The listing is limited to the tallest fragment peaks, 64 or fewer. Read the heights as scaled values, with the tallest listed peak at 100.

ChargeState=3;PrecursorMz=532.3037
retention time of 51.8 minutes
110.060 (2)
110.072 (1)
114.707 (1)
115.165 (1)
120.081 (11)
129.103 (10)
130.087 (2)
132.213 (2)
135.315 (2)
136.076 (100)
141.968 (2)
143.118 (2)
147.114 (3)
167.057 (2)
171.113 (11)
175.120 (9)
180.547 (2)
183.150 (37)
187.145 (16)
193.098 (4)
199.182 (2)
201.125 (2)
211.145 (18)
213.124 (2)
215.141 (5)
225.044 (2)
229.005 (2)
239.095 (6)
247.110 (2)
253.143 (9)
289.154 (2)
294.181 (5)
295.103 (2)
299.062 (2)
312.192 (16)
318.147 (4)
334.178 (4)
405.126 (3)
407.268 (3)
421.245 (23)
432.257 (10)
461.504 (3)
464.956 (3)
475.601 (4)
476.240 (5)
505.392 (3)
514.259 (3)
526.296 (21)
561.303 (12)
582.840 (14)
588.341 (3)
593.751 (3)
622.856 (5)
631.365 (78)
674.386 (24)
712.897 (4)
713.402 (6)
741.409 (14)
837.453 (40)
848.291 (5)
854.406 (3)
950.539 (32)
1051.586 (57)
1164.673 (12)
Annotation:
  136.076 imm Y
  143.118 a2
  171.113 b2
  175.120 y1
  183.150 int PI-CO
  187.145 int IT-CO
  211.145 int PI
  215.141 int IT
  294.181 int PIT-H2O
  312.192 int PIT
  318.147 int GYP
  334.178 b3
  421.245 y10+++
  432.257 y3
  475.601 y11+++
  526.296 y8++
  561.303 y4
  582.840 y9++
  588.341 int PITLY
  622.856 y10-NH3++
  631.365 y10++
  674.386 y5
  712.897 y11++
  713.402 y11++ iso1
  741.409 y12++
  837.453 y6
  950.539 y7
  1051.586 y8
  1164.673 y9
Candidates: {"IGYPITLYLEKER": "uncertain, 50%", "LGYPITLYLEKER": "uncertain, 50%"}

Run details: Biological source: Homo sapiens. Peptide fragmentation: HCD.